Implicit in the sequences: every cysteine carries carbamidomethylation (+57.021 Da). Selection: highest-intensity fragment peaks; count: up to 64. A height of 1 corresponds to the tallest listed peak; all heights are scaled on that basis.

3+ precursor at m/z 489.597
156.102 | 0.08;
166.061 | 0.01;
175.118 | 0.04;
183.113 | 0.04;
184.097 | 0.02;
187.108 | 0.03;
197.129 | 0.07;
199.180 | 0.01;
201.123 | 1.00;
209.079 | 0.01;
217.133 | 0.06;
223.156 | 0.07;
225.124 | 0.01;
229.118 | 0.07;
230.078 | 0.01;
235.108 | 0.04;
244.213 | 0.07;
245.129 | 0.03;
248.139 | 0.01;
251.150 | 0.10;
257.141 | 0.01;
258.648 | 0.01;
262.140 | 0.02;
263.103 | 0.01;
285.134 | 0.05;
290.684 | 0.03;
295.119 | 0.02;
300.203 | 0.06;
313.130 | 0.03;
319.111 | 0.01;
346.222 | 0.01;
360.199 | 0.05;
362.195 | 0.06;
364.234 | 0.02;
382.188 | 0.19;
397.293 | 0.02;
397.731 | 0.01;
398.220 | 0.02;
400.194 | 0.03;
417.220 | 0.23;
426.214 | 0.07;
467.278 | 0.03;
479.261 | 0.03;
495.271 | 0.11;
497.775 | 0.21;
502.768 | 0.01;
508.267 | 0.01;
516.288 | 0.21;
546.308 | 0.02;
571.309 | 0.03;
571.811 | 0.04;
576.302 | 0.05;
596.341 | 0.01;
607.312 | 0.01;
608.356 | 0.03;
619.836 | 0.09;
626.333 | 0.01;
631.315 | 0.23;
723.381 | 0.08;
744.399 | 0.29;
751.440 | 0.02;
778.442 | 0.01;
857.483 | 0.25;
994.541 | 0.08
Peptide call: DIPFHLIDVGGQR - 0.99
Mods: none
Elemental formula: C66H103N19O19
Calculated mass: 1465.7678 Da
Source protein: G protein alpha subunit, putative (EHI_140350, C4M483)
Position in protein: 178-190
Species: Entamoeba histolytica
Matched peaks: 175.12 (y_1 +R); 360.20 (y_3 +GQ); 417.22 (y_4 +G); 516.29 (y_5 +V); 258.65 (y_5²⁺); 631.32 (y_6 +D); 744.40 (y_7 +I); 857.48 (y_8 +L); 994.54 (y_9 +H); 497.78 (y_9²⁺); 571.31 (y_10²⁺ +F); 619.84 (y_11²⁺ +P); 229.12 (b_2 +DI); 723.38 (b_6); 362.20 (b_6²⁺); 400.19 (y_4-NH3); 201.12 (a_2); 217.13 (int(PF-CO)); 223.16 (int(HL-CO)); 245.13 (int(PF)); 251.15 (int(HL)); 257.14 (int(FH-CO)); 285.13 (int(FH)); 364.23 (int(HLI)); 382.19 (int(PFH)); 398.22 (int(FHL)); 479.26 (int(HLID)); 495.27 (int(IPFH)); 608.36 (int(PFHLI))

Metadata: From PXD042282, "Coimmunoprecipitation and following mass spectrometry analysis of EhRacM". The biological source of the sample is Entamoeba histolytica HM-1:IMSS. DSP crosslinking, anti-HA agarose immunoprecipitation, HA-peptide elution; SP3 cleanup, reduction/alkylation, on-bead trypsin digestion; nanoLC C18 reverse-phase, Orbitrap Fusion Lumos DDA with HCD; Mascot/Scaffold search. Conditions of this sample: strain: HM-1:IMSS; material: trophozoites; genotype: empty vector (pEhEx-HA mock); treatment: DSP crosslinking; medium: BIS medium; extract: anti-HA co-immunoprecipitation eluate. Peptides were generated by digestion with trypsin. Instrument used: Orbitrap Fusion Lumos.